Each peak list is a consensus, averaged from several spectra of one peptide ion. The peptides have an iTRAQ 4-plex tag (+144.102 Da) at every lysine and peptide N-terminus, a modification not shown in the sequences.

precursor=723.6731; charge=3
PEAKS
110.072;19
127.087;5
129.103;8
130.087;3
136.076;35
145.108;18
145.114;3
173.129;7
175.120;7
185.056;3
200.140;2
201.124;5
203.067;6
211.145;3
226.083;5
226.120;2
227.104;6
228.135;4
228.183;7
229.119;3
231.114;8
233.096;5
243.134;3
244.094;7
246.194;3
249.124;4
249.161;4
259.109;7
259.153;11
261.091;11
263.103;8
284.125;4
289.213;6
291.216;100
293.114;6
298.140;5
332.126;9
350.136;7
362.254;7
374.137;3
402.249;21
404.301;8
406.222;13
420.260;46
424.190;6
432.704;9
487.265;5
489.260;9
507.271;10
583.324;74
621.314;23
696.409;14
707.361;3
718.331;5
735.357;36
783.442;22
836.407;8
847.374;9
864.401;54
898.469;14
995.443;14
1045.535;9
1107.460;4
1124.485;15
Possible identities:
1. NFTNNEMEFDSLYEK: 99%
Chemical formula: C90[13C]6H141N21[15N]2O32S
Calculated mass: 2167.9976 Da
Organism: Plasmodium falciparum
Fragment annotation:
| m/z | ion |
|---|---|
| 136.076 | Imm-Y |
| 145.108 | cleaved tag |
| 173.129 | SL-CO internal |
| 185.056 | DS-H2O internal |
| 201.124 | SL internal |
| 203.067 | DS internal |
| 226.083 | NE-H2O internal |
| 231.114 | FT-H2O internal |
| 233.096 | EM-CO internal |
| 244.094 | NE internal |
| 249.124 | FT internal |
| 259.153 | b1+ |
| 261.091 | EM internal |
| 263.103 | FD internal |
| 291.216 | y1+ |
| 293.114 | YE internal |
| 332.126 | FDS-H2O internal |
| 350.136 | FDS internal |
| 402.249 | y2-H2O+ |
| 406.222 | b2+ |
| 420.260 | y2+ |
| 489.260 | b3-H2O+ |
| 507.271 | b3+ |
| 583.324 | y3+ |
| 621.314 | b4+ |
| 696.409 | y4+ |
| 707.361 | a5+ |
| 718.331 | b5-NH3+ |
| 735.357 | b5+ |
| 783.442 | y5+ |
| 836.407 | a6+ |
| 847.374 | b6-NH3+ |
| 864.401 | b6+ |
| 898.469 | y6+ |
| 995.443 | b7+ |
| 1045.535 | y7+ |
| 1107.460 | b8-NH3+ |
| 1124.485 | b8+ |

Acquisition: The sample material stems from Plasmodium falciparum. Fragmentation was done with HCD.